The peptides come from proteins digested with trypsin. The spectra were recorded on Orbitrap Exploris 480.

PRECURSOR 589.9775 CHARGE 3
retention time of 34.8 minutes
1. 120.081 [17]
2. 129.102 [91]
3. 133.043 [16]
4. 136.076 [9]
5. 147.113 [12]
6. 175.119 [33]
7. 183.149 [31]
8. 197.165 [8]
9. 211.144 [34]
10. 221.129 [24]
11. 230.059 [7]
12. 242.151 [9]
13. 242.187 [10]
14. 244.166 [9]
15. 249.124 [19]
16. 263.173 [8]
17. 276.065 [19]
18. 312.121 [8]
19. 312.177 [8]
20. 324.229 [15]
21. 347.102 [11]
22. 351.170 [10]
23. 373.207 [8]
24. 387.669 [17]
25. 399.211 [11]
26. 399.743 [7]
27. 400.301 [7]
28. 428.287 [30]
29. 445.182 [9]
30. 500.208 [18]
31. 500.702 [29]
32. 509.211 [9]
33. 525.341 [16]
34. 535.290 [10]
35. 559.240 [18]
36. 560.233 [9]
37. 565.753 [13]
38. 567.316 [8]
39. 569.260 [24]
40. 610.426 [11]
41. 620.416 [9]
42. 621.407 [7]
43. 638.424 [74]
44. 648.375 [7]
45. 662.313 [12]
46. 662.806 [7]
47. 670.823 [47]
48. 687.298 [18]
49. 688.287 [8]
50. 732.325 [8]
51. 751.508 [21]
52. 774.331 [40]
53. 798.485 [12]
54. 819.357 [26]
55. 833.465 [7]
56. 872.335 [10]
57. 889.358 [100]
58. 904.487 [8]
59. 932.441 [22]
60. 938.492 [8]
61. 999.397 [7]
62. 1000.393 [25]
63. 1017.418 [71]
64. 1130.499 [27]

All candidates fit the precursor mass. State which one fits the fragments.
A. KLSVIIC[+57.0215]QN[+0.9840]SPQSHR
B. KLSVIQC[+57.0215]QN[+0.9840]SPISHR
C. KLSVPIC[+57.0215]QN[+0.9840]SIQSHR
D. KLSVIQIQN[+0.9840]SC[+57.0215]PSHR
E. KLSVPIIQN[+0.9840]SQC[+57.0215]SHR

Chosen: E (KLSVPIIQN[+0.9840]SQC[+57.0215]SHR). A count of matched b and y ions gives 6 for A, 6 for B, 11 for C, 6 for D and 20 for E.

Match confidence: 99%
Ions assigned:
m/z 175.12: y_1
m/z 312.18: y_2
m/z 399.21: y_3
m/z 559.24: y_4
m/z 687.30: y_5
m/z 774.33: y_6
m/z 387.67: y_6^2
m/z 889.36: y_7
m/z 445.18: y_7^2
m/z 1017.42: y_8
m/z 509.21: y_8^2
m/z 1130.50: y_9
m/z 565.75: y_9^2
m/z 670.82: y_11^2
m/z 242.19: b_2
m/z 428.29: b_4
m/z 525.34: b_5
m/z 263.17: b_5^2
m/z 638.42: b_6
m/z 751.51: b_7
m/z 872.34: y_7-NH3
m/z 999.40: y_8-H2O
m/z 1000.39: y_8-NH3
m/z 500.21: y_8-H2O^2
m/z 500.70: y_8-NH3^2
m/z 662.31: y_11-NH3^2
m/z 620.42: b_6-H2O
m/z 610.43: a_6
m/z 183.15: internal PI-CO
m/z 211.14: internal PI
m/z 242.15: internal IQ
m/z 324.23: internal PII
m/z 567.32: internal PIIQN[+0.9840]
m/z 133.04: C(cam) immonium